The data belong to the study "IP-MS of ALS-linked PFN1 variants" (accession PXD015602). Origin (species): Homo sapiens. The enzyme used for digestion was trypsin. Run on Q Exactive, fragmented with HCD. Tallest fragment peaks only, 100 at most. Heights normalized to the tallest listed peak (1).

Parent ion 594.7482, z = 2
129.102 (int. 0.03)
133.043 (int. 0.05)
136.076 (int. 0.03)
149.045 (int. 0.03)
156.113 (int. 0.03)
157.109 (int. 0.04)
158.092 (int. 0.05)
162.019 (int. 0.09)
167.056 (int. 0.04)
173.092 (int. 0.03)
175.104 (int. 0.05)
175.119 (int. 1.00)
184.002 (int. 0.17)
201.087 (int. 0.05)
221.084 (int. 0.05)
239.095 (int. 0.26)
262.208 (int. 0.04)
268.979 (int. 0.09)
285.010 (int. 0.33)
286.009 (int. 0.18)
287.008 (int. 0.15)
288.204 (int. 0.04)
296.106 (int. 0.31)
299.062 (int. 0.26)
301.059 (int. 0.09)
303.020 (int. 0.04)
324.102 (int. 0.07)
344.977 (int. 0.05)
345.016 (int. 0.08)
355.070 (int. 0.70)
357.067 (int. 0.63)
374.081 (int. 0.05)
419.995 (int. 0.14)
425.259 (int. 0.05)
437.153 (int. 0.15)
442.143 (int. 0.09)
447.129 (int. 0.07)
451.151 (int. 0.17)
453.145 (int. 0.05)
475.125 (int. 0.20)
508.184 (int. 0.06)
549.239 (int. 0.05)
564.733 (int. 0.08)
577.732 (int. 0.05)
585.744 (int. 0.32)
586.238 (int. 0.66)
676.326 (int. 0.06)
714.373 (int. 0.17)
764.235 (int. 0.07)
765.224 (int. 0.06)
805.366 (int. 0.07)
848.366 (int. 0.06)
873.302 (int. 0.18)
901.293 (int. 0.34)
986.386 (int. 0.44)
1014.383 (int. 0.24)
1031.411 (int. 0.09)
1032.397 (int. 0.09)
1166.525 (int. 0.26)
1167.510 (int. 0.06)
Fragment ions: 175.119 is y1 | 288.204 is y2 | 425.259 is y3 | 714.373 is y6 | 324.102 is b2 | 475.125 is b3 | 764.235 is b6 | 901.293 is b7 | 451.151 is b7^2+ | 1014.383 is b8 | 157.109 is y1-H2O | 158.092 is y1-NH3 | 848.366 is y7-NH3 | 442.143 is b7-H2O^2+ | 133.043 is a1 | 296.106 is a2 | 447.129 is a3 | 873.302 is a7 | 986.386 is a8 | 585.744 is parent-H2O^2+ | 586.238 is parent-NH3^2+ | 136.076 is immonium Y
Proposed peptides:
* C(+57.02)YEMASHLR and a sodium ion in place of a proton (+21.982 Da), position not fixed by the fragments [fairly high, 90%]
Species: Homo sapiens